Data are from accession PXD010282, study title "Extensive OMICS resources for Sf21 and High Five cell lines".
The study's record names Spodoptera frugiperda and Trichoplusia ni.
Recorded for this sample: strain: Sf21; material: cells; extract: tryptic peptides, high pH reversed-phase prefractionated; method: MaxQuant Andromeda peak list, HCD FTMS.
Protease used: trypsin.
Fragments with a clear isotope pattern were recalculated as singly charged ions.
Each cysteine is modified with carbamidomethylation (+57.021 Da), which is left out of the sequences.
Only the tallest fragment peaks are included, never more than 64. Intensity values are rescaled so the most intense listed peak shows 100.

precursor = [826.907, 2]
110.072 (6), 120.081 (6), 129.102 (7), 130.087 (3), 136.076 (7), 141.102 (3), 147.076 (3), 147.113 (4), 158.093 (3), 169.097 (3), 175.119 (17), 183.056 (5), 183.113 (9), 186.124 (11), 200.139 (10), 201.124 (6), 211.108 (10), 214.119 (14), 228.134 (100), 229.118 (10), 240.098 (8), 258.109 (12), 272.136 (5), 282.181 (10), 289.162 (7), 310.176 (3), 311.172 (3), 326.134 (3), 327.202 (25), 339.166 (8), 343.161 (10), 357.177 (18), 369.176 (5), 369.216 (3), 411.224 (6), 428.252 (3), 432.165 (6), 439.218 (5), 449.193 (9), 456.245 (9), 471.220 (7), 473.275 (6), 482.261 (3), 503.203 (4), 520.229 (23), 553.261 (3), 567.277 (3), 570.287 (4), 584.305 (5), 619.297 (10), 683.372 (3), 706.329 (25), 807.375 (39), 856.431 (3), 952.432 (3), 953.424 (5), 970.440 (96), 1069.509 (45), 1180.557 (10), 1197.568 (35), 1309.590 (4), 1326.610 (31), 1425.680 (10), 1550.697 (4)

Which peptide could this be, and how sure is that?
* INVEQVYTSVACNR	99%

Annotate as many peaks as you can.
ion	m/z
imm Y	136.08
y1-NH3	158.09
y1	175.12
int. NV-CO	186.12
a2	200.14
int. VE-CO	201.12
b2-NH3	211.11
int. NV	214.12
b2	228.13
int. VE	229.12
int. EQ-H2O	240.10
int. EQ	258.11
y2-NH3	272.14
y2	289.16
b3-NH3	310.18
b3	327.20
int. VEQ-H2O	339.17
int. NVE	343.16
int. VEQ	357.18
a4	428.25
y3-NH3	432.17
b4-NH3	439.22
y3	449.19
b4	456.25
int. NVEQ	471.22
y4-NH3	503.20
y4	520.23
b5-NH3	567.28
b5	584.31
y5	619.30
b6	683.37
y6	706.33
y7	807.38
y8-H2O	952.43
y8	970.44
y9	1069.51
y10	1197.57
y11-NH3	1309.59
y11	1326.61
y12	1425.68

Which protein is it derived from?
Elongator complex protein 2 (SFRICE_017755, A0A2H1WPH4, Spodoptera frugiperda), residues 7 to 20; number of other genes with the same peptide: 1.

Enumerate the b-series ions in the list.
b2, b3, b4, b5 and b6.

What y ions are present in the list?
y1, y2, y3, y4, y5, y6, y7, y8, y9, y10, y11 and y12.

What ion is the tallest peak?
The annotation at m/z 228.134 is b2, which stands for the first 2 residues (IN), charge 1+.